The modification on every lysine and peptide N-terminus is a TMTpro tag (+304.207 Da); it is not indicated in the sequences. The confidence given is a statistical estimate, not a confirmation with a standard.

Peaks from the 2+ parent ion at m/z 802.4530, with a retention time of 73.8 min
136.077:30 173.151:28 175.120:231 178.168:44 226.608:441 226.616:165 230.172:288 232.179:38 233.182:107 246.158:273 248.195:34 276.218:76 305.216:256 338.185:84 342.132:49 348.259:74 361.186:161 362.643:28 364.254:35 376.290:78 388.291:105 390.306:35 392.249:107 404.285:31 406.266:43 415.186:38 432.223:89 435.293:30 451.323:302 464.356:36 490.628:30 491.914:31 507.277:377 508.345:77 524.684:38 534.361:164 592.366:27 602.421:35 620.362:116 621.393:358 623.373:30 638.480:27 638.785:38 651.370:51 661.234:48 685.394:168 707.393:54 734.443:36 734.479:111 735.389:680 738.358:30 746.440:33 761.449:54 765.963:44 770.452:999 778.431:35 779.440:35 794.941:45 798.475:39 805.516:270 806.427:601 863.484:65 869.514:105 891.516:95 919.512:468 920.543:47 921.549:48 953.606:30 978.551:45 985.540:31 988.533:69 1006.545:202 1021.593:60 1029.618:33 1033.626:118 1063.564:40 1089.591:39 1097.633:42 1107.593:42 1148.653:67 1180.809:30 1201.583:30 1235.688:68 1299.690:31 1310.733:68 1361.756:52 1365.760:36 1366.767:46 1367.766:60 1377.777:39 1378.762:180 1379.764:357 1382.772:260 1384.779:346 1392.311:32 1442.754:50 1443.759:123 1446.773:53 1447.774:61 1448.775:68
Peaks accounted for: y1 (451.32), y3 (685.39), y4 (798.48), y5 (869.51), y7 (1097.63), b1 (392.25), b2 (507.28), b3 (620.36), b4 (735.39), b5 (806.43), b6 (919.51), b7 (1006.55), y2-CH4SO (534.36), y3-CH4SO (621.39), y4-CH4SO (734.48), y5-CH4SO (805.52), y6-CH4SO (920.54), y7-CH4SO (1033.63), y8-CH4SO (1148.65), b7-H2O (988.53), a1 (364.25), a3 (592.37), a4 (707.39), a5 (778.43), a6 (891.52), a7 (978.55), precursor-CH4SO^2+ (770.45), internal-DLDA (415.19), intact tag (305.22), a5 13C (779.44), y6-CH4SO 13C (921.55)
Proposed sequence: SDLDAISM(+15.99)K, 0.99
Mods: oxidation on M8; Chemical formula: C56[13C]14H120N12[15N]4O23S; Calculated monoisotopic mass: 1602.8784 Da; Intensity explained: 52%; Backbone bonds with an ion: 8 of 8; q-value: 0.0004; Order taken from the database: none

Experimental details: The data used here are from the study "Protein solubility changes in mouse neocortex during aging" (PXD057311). organism=Mus musculus. Conditions of this sample: run type: fraction series; material: neocortex; fraction: basic pH fraction 64. Digest: trypsin. Spectra were recorded on Orbitrap Exploris 480 using HCD fragmentation.